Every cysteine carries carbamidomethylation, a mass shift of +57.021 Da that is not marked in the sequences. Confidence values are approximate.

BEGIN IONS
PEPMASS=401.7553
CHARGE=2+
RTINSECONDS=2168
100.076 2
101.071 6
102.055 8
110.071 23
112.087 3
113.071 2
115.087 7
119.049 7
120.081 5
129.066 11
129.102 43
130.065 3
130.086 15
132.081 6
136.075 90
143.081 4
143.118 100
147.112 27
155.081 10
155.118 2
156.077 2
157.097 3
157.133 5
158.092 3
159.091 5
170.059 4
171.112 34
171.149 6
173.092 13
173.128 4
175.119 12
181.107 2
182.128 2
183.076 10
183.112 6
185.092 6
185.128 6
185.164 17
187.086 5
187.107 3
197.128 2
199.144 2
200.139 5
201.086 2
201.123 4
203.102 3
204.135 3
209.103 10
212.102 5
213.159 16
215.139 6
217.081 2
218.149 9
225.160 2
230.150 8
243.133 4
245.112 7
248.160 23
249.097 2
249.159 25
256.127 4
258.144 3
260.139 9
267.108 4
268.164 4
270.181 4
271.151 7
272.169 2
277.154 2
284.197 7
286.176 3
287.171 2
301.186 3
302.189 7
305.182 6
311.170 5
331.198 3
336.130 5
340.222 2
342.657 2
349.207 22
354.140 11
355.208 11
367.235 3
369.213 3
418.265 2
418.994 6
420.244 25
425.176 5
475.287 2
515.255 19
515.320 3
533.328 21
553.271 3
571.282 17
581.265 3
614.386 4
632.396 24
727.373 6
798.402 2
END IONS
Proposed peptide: AVVLATTK
Est. probability: 99%
Mods: none; Calculated mass: 801.4960 Da; Precursor error: +0.1 ppm; Explained intensity: 39%; Cleavages seen: 6 of 7; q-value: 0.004; Protein match: Large ribosomal subunit protein eL28z (RPL28A, O82204); Residues: 67-74; Cleavage: one end was not made by the enzyme; Order not shown by the fragments: A1-V2
Annotation: 147.112 [y(1)]; 248.160 [y(2)]; 349.207 [y(3)]; 420.244 [y(4)]; 533.328 [y(5)]; 632.396 [y(6)]; 171.112 [b(2)]; 270.181 [b(3)]; 129.102 [y(1)-H2O]; 130.086 [y(1)-NH3]; 230.150 [y(2)-H2O]; 331.198 [y(3)-H2O]; 515.320 [y(5)-H2O]; 614.386 [y(6)-H2O]; 143.118 [a(2)]; 268.164 [internal LAT-H2O]; 284.197 [internal VLA]; 286.176 [internal LAT]

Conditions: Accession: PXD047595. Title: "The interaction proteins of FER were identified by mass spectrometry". Source organism: Arabidopsis thaliana. Sample details: genotype: FER-GFP transgenic; treatment: FER-GFP pull-down. The proteins had been digested by trypsin. Instrument: Q Exactive Plus; fragmentation: HCD.